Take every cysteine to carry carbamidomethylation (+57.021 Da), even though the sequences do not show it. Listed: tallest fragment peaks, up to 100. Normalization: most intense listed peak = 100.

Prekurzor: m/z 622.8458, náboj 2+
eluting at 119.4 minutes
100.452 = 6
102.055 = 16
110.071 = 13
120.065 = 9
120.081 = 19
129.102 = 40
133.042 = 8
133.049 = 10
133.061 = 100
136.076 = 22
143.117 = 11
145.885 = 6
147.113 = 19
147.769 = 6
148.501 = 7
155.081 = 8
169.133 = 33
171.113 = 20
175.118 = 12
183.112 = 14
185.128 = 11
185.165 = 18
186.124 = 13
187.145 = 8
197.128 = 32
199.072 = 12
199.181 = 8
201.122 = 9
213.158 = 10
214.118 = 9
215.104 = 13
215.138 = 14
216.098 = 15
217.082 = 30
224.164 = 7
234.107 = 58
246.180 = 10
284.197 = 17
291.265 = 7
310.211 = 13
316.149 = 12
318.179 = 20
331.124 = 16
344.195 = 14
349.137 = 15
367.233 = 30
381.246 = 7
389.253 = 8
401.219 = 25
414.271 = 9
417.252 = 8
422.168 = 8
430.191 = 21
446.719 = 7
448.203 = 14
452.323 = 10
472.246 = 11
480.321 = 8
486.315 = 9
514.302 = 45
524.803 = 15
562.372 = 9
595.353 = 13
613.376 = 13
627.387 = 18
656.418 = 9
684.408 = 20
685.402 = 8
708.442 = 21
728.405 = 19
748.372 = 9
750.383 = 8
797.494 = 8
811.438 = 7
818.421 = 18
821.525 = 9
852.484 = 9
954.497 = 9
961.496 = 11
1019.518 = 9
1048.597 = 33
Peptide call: LGIPVFGIVDTN (almost certain, 99%)
Modified residues: none
Chemical formula: C58H93N13O17
Theoretical neutral mass: 1243.6812 Da
Measured neutral mass: 1243.677 Da
Specificity: one end was not made by the enzyme
Order not shown by the fragments: L1-G2
Assigned peaks: 133.06 y(1); 234.11 y(2); 349.14 y(3); 448.20 y(4); 961.50 y(9); 171.11 b(2); 284.20 b(3); 381.25 b(4); 480.32 b(5); 627.39 b(6); 684.41 b(7); 797.49 b(8); 216.10 y(2)-18; 217.08 y(2)-17; 331.12 y(3)-18; 430.19 y(4)-18; 143.12 a(2); 452.32 a(5); 310.21 int(IPV); 316.15 int(VDT); 318.18 int(FGI); 344.20 int(PVF); 367.23 int(GIPV); 401.22 int(PVFG); 417.25 int(VFGI); 514.30 int(PVFGI); 120.08 imm. F

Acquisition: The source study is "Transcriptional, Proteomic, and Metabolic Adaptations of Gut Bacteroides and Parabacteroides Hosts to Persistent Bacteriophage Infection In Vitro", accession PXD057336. Pellets and lyophilized supernatants were lysed in SDS/TEAB, reduced with DTT, alkylated with IAA and trypsin-digested on S-Trap columns. 1D nanoLC-MS/MS ran on a 75 cm C18 column with a 140 min gradient on an Orbitrap Exploris 480, top-15 DDA. Proteins were cut into peptides with trypsin. Spectra were recorded on Orbitrap Exploris 480 using HCD fragmentation.